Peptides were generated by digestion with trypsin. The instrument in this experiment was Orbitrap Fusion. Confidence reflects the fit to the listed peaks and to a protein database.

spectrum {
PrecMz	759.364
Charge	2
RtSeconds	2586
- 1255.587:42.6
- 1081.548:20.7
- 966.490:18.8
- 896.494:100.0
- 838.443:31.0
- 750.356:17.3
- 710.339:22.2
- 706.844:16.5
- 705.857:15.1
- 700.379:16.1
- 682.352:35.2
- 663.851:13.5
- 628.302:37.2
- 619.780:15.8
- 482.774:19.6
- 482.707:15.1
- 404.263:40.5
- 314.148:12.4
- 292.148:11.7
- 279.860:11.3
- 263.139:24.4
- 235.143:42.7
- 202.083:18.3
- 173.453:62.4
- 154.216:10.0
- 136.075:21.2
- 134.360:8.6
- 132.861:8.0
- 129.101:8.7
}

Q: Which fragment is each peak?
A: {"a2": 235.143, "y11": 1255.587, "y3": 404.263, "y11(2+)": 628.302, "y5": 682.352, "y7": 838.443, "b2": 263.139, "imm Y": 136.075, "y9": 1081.548, "y8": 966.490, "prec-H2O(2+)": 750.356, "y11-NH3(2+)": 619.780, "y1-H2O": 129.101}

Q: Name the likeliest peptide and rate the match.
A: VYSSDQGVYDTRK
Confidence in the match: 0.99

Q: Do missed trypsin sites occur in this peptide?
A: 1 found, after R12.